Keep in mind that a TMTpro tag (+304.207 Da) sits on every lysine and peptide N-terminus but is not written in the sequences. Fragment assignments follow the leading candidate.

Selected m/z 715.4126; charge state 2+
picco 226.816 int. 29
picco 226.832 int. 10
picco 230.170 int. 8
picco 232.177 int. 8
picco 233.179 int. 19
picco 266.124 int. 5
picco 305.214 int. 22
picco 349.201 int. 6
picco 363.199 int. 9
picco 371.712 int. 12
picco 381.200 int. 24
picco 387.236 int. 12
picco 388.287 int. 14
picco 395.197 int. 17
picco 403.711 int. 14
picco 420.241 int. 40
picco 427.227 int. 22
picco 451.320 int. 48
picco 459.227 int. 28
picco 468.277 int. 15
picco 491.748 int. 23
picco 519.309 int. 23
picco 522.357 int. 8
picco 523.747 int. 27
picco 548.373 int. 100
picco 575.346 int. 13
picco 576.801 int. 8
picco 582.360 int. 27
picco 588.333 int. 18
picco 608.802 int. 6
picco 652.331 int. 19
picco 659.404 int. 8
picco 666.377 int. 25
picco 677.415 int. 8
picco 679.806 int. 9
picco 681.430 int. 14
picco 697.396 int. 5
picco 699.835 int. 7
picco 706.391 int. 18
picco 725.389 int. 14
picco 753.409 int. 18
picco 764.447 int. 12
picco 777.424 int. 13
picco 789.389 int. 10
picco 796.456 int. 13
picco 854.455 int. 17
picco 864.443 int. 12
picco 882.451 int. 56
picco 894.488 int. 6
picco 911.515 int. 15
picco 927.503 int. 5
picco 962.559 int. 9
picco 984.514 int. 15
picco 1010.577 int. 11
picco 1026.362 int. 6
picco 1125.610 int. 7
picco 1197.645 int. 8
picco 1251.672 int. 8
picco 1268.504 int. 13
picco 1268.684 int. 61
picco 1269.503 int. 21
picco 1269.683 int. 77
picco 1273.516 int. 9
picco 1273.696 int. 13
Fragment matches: y2 at 548.373 | b5 at 882.451 | y1 at 451.320 | b1 at 420.241 | b3 at 666.377 | b2 at 519.309 | tag ion at 305.214 | b4 at 753.409 | a5 at 854.455 | y5 at 911.515 | b5-H2O at 864.443 | y4 at 764.447 | y6 at 1010.577 | y3 at 677.415 | y3-H2O at 659.404 | y5-NH3 at 894.488
Likeliest peptide: DVFSEPK (99%)
Mods: only the fixed ones; Calculated mass: 1428.8110 Da; Precursor mass error: -0.2 ppm; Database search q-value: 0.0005; Source protein: Uncharacterized protein (Bd3702, Q6MH56); Measured neutral mass: 1428.811 Da; Stretches of unproven order: none
Another precursor seems to contribute: EM(ox)AHQELGMDVMK (3+, m/z 715.03): y2 at 582.360 | b3 at 652.331 | y3 at 681.430 | b4 at 789.389 | y4 at 796.456 | y6 at 984.514

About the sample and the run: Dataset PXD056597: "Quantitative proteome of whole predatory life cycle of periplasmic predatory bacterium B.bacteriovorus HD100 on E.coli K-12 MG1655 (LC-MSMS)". Taxon: Bdellovibrio bacteriovorus HD100. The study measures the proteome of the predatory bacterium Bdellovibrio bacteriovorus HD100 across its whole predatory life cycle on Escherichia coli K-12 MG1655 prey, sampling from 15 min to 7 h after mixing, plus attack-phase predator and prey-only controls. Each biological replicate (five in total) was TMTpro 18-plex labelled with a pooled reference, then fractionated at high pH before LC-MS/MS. Recorded for this sample: strain: HD100 and K-12 MG1655; material: cell pellet; genotype: wild type; medium: Ca/HEPES buffer. The proteins underwent trypsin digestion. Instrument | Orbitrap Fusion Lumos.